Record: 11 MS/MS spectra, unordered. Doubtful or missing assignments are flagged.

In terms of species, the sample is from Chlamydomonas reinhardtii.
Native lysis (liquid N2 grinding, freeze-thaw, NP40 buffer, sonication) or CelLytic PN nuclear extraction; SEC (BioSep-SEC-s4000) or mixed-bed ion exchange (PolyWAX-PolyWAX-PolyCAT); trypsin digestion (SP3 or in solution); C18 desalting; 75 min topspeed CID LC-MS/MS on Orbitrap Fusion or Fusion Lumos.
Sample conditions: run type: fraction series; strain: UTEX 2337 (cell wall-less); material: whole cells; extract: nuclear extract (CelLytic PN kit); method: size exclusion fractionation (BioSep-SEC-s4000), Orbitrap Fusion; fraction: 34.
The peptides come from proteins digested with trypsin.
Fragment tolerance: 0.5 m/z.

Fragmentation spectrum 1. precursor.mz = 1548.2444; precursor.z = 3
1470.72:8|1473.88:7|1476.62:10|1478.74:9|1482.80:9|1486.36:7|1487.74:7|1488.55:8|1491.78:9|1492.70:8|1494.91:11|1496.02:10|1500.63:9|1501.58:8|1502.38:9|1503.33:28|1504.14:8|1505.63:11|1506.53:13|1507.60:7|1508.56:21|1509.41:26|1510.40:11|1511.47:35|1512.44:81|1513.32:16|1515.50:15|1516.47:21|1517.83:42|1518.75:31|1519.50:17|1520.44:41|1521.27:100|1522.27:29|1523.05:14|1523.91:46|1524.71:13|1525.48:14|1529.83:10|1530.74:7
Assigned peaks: none made
Interpretation: unidentified

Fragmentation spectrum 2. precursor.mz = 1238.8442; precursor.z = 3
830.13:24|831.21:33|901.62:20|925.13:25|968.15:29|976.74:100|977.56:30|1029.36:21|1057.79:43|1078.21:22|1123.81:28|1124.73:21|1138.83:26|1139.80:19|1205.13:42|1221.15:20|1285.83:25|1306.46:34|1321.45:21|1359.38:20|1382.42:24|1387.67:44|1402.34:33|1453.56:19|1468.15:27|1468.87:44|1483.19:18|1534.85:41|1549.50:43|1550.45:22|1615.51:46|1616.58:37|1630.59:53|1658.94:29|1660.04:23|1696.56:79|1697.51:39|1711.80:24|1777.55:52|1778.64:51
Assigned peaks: none made
Interpretation: none found

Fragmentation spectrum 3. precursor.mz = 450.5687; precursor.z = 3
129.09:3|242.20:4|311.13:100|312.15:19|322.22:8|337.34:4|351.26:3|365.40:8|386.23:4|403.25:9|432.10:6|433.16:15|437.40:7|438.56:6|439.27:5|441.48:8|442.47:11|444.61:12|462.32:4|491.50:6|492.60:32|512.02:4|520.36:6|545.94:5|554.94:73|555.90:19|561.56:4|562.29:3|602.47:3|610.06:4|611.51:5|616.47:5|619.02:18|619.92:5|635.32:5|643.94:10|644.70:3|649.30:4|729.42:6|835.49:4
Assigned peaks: y4 = 520.36, y5 +E = 649.30, y6 +W = 835.49, y8++ +SW = 554.94, y9++ +K = 619.02, b2 +LK = 242.20, b5++ +SWW = 351.26, b9++ = 602.47, b3-H2O = 311.13, prec-H2O+++ = 444.61
Interpretation: LKSWWENMKK
Probability: 0.85
Chemical formula: C63H96N16O15S | From protein: Uncharacterized protein (CHLRE_12g508850v5, A8IKD4)

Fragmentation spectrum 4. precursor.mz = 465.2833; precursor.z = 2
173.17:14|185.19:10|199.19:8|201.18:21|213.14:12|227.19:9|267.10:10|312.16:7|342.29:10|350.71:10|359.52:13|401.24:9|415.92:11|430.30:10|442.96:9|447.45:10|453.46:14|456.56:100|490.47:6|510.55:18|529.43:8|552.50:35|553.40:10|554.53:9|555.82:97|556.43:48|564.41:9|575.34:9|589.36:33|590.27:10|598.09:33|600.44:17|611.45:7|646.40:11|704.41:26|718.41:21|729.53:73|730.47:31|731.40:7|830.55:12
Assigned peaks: y4 = 430.30, y5 +V = 529.43, y6 +A = 600.44, y7 +E = 729.53, y8 +T = 830.55, y8++ = 415.92, b2 +VT = 201.18, b4 +EA = 401.24, y3-NH3 = 342.29, b3-H2O = 312.16, a2 = 173.17, prec-H2O++ = 456.56, y7 M+1 = 730.47
Interpretation: VTEAVALVK
Probability: 0.95
Chemical formula: C42H76N10O13 | From protein: Phosphate acetyltransferase (CHLRE_17g699000v5, A0A2K3CNT9)

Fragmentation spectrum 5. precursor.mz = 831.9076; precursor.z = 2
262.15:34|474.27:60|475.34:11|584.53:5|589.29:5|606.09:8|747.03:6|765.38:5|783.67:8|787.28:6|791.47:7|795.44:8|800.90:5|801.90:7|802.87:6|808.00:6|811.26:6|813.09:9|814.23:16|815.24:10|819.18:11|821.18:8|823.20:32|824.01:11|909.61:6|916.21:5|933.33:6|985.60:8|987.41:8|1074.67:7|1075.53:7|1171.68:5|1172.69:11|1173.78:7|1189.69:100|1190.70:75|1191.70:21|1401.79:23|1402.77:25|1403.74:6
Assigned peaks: y2 +SR = 262.15, y4 +PD = 474.27, y5 +D = 589.29, b12 = 1074.67, b13 +D = 1189.69, b15 +PD = 1401.79, b13-H2O = 1171.68, b13-NH3 = 1172.69, prec-H2O++ = 823.20, y4 M+1 = 475.34, b13-NH3 M+1 = 1173.78, b13 M+1 = 1190.70, b15 M+1 = 1402.77
Interpretation: RPAPGAPGVAAEDPDSR
Probability: 0.60

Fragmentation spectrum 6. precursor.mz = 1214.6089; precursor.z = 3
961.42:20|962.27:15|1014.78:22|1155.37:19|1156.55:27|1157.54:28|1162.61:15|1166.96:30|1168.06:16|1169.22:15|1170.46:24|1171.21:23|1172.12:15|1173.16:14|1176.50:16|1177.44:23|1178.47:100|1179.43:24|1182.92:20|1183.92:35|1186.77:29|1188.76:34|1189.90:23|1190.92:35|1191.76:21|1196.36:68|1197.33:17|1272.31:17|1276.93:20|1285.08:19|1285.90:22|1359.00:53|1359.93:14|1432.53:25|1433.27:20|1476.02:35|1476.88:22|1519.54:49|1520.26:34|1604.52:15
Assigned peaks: y18++ = 1014.78, y21++ +GQV = 1156.55, y24++ +FQE = 1359.00, y25++ +F = 1432.53, y26++ +S = 1476.02, y27++ +S = 1519.54, y29++ +GL = 1604.52, y31+++ +DF = 1157.54, y32+++ +T = 1190.92, y23++ or b24++ = 1285.08
Interpretation: ATDFGLSSFFQEGQVFTDIVGSAYYVAPEVLKR
Probability: 0.85
Chemical formula: C169H249N39O51 | From protein: Uncharacterized protein (CHLRE_17g705000v5, A8IPQ9)

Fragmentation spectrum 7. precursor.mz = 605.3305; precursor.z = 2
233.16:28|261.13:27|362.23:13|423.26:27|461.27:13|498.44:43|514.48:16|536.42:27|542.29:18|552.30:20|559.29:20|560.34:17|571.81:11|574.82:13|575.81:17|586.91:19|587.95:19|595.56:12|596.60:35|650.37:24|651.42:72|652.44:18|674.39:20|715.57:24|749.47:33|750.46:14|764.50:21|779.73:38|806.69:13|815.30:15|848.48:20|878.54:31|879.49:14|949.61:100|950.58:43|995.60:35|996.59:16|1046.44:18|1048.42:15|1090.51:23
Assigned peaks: y3 +TFR = 423.26, y4 +I = 536.42, y5 +D = 651.42, y6 +L = 764.50, y7 +N = 878.54, y8 +A = 949.61, b2 +FL = 261.13, b5 +ANL = 559.29, b6 +D = 674.39, b5-NH3 = 542.29, a2 = 233.16, prec-H2O++ = 596.60, y5 M+1 = 652.44, y7 M+1 = 879.49, y8 M+1 = 950.58
Interpretation: FLANLDITFR
Probability: 0.98
Chemical formula: C57H88N14O15 | From protein: Uncharacterized protein (CHLRE_09g409350v5, A0A2K3DFI2)

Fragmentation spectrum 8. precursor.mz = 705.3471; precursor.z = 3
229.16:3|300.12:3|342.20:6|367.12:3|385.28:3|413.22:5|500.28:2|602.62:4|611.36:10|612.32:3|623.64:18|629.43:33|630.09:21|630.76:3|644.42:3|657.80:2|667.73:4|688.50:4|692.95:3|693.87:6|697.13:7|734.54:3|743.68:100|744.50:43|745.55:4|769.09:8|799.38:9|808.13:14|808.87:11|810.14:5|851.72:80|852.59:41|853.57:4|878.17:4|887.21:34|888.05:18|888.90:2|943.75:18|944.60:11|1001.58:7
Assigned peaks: y11++ = 644.42, y13++ +PT = 743.68, y14++ +E = 808.13, y15++ +S = 851.72, y16++ +A = 887.21, y17++ +L = 943.75, b2 +LD = 229.16, b3 +L = 342.20, b4 +A = 413.22, b5 +S = 500.28, b6-H2O = 611.36, a4 = 385.28, y17-H2O+++ or y17-NH3+++ = 623.64, b12++ or b6 = 629.43, b6-H2O M+1 = 612.32
Interpretation: LDLASEPTGPYLTSHVEER
Probability: 0.90
Chemical formula: C92H144N24O33 | From protein: Uncharacterized protein (CHLRE_07g322800v5, A0A2K3DJ58)

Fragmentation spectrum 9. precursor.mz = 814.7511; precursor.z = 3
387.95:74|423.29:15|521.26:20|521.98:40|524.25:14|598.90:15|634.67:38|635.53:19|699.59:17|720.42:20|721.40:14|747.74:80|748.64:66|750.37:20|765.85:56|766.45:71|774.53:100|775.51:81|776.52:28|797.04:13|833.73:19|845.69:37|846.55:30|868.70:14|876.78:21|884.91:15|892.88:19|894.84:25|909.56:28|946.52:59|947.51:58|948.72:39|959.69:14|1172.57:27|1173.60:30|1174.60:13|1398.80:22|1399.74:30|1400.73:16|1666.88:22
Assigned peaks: none made
Interpretation: unidentified

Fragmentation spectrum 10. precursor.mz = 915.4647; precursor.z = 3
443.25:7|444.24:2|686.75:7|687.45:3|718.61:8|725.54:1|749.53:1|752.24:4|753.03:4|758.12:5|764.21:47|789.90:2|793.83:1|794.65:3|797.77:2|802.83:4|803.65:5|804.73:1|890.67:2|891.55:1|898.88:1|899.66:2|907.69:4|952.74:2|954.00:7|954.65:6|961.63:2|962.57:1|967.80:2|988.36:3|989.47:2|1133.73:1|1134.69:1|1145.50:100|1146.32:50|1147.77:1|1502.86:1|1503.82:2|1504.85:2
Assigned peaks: none made
Interpretation: no reliable match

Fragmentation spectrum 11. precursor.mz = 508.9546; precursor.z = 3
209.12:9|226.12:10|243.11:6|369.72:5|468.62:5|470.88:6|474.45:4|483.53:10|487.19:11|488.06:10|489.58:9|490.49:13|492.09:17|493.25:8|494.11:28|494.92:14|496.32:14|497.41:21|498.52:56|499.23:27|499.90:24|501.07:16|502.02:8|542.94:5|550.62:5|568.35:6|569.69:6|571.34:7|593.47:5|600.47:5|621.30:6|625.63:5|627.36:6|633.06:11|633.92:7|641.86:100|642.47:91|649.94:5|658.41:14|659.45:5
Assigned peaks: y6 = 571.34, y7 +S = 658.41, y10++ +QTV = 494.11, y13++ +GAA = 593.47, y14++ +P = 641.86, b2 +NK = 243.11, y5-H2O = 496.32, y14-H2O++ = 633.06, b2-NH3 = 226.12, b11-H2O++ or y5-NH3 = 497.41, y7 M+1 = 659.45
Interpretation: NKPGAAQTVSGKPAAK
Probability: 0.65